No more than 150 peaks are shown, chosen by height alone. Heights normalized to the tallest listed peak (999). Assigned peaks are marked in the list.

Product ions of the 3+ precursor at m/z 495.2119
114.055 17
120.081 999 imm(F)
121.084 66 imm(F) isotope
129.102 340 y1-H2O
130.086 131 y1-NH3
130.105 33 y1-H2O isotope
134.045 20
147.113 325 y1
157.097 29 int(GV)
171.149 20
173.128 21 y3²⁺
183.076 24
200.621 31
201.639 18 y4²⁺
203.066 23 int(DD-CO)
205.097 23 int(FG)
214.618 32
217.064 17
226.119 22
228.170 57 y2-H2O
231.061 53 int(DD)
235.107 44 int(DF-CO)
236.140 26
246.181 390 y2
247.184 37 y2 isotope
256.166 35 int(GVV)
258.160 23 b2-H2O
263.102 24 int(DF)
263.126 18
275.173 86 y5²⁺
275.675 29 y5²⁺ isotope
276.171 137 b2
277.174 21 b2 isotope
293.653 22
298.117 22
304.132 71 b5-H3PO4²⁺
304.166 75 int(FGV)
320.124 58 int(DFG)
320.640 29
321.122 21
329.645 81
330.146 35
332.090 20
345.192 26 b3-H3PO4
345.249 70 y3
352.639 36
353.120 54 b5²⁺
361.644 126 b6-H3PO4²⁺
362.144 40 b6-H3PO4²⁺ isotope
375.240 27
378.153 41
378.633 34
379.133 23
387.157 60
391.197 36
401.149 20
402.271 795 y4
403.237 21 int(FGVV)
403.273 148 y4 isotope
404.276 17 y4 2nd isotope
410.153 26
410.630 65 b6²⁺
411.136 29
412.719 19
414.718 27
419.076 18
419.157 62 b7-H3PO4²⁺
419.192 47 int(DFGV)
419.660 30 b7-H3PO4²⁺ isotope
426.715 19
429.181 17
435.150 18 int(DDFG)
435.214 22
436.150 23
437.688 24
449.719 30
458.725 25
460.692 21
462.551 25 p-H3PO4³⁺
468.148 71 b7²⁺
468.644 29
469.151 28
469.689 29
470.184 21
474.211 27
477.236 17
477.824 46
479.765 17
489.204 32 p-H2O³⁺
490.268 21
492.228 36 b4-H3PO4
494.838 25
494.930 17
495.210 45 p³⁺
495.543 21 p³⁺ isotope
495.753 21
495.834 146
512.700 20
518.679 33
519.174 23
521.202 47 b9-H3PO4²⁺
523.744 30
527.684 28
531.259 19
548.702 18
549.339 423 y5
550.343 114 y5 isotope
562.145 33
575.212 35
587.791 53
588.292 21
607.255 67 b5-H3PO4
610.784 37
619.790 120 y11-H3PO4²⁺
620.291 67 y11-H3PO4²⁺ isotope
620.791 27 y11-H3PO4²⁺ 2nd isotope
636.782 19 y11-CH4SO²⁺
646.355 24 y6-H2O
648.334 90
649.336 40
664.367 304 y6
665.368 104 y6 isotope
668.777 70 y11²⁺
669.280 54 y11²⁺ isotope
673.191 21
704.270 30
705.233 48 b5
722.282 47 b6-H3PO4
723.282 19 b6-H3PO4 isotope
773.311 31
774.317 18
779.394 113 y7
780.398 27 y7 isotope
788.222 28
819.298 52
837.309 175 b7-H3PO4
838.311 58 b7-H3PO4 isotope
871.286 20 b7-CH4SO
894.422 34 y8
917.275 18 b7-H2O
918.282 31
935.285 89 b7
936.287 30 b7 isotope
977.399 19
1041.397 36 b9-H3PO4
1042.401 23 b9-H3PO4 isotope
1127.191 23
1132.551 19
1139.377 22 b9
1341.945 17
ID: FKS(ph)M(ox)DDDFGVVK
Certainty: 99%
Not ruled out: none
Molecular formula: C62H95N14O24PS
Theoretical neutral mass: 1482.6102 Da
Backbone bonds with an ion: 10 of 11
Measured neutral mass: 1482.614 Da

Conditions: Organism: Homo sapiens. Recorded for this sample: strain: HEK293; material: immunoprecipitated FLAG-DVL3 gel band from cells; genotype: FLAG-DVL3 overexpression; extract: TiO2 phosphopeptide enrichment; method: nanoLC-MS/MS DDA HCD, 65 min gradient. Protease for the digest: trypsin. Precursor fragmentation: HCD.